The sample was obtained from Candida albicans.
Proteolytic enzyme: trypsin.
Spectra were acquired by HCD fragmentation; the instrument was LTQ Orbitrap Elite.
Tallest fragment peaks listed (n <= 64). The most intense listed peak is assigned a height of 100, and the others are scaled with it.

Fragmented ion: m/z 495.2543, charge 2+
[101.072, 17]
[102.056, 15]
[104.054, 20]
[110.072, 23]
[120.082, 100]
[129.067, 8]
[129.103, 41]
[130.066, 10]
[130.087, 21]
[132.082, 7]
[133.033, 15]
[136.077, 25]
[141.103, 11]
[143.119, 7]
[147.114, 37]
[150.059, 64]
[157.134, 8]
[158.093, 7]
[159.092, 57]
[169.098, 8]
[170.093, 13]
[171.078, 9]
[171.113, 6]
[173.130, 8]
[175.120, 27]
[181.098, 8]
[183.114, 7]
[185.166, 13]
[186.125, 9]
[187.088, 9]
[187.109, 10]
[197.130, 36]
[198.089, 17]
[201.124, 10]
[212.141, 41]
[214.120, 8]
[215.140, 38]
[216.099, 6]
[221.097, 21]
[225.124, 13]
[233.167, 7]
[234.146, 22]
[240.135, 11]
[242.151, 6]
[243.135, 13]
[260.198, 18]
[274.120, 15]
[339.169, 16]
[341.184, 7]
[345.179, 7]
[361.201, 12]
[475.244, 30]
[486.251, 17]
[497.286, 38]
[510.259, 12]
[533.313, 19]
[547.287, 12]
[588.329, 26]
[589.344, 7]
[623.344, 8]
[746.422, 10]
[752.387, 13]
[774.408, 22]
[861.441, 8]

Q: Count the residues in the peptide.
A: 7 residues in total.

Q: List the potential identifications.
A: QSWLNWR
Reliability: 99%

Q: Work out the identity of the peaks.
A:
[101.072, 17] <a1>
[102.056, 15] <?>
[104.054, 20] <?>
[110.072, 23] <?>
[120.082, 100] <?>
[129.067, 8] <?>
[129.103, 41] <?>
[130.066, 10] <?>
[130.087, 21] <?>
[132.082, 7] <?>
[133.033, 15] <?>
[136.077, 25] <?>
[141.103, 11] <?>
[143.119, 7] <?>
[147.114, 37] <?>
[150.059, 64] <?>
[157.134, 8] <?>
[158.093, 7] <y1-NH3>
[159.092, 57] <immonium W>
[169.098, 8] <?>
[170.093, 13] <?>
[171.078, 9] <?>
[171.113, 6] <?>
[173.130, 8] <?>
[175.120, 27] <y1>
[181.098, 8] <?>
[183.114, 7] <?>
[185.166, 13] <?>
[186.125, 9] <?>
[187.088, 9] <?>
[187.109, 10] <?>
[197.130, 36] <?>
[198.089, 17] <b2-H2O>
[201.124, 10] <?>
[212.141, 41] <?>
[214.120, 8] <?>
[215.140, 38] <?>
[216.099, 6] <b2>
[221.097, 21] <?>
[225.124, 13] <?>
[233.167, 7] <?>
[234.146, 22] <?>
[240.135, 11] <?>
[242.151, 6] <?>
[243.135, 13] <?>
[260.198, 18] <?>
[274.120, 15] <?>
[339.169, 16] <?>
[341.184, 7] <?>
[345.179, 7] <?>
[361.201, 12] <y2>
[475.244, 30] <y3>
[486.251, 17] <precursor-H2O^2>
[497.286, 38] <?>
[510.259, 12] <?>
[533.313, 19] <?>
[547.287, 12] <?>
[588.329, 26] <y4>
[589.344, 7] <?>
[623.344, 8] <?>
[746.422, 10] <?>
[752.387, 13] <?>
[774.408, 22] <y5>
[861.441, 8] <y6>

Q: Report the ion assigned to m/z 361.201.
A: The peak at m/z 361.201 is y2: the last 2 residues (WR), charge 1+.

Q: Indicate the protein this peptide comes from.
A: Gir2p (GIR2, Q5AGV1), residues 187 to 193.

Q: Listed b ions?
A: b2.

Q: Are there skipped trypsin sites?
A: No site was missed.